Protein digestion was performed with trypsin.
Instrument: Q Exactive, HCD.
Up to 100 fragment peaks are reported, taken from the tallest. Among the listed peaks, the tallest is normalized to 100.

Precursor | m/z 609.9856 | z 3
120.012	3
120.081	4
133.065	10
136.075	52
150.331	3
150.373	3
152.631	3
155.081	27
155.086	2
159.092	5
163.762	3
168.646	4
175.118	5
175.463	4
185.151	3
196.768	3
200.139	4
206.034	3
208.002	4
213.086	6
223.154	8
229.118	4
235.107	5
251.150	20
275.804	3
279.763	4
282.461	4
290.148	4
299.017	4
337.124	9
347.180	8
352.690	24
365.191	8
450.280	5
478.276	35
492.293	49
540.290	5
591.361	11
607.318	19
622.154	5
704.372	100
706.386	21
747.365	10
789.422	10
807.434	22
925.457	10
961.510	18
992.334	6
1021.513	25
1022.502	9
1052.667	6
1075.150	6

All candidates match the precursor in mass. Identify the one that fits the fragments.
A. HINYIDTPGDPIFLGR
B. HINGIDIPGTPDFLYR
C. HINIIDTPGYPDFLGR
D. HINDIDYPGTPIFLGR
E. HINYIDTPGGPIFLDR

Select C (HINIIDTPGYPDFLGR). Count of matched b and y ions: 4 for A, 3 for B, 13 for C, 4 for D and 4 for E.

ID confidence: 0.99
Explained peaks: imm(F) at 120.081; imm(Y) at 136.075; int(PG) at 155.081; y1 at 175.118; int(PD) at 213.086; a2 at 223.154; int(ID) at 229.118; b2 at 251.150; b3-H2O at 347.180; y6(2+) at 352.690; b3 at 365.191; a4 at 450.280; b4 at 478.276; y4 at 492.293; b5 at 591.361; y5 at 607.318; y6 at 704.372; b6 at 706.386; b7-H2O at 789.422; b7 at 807.434; b9 at 961.510; y9 at 1021.513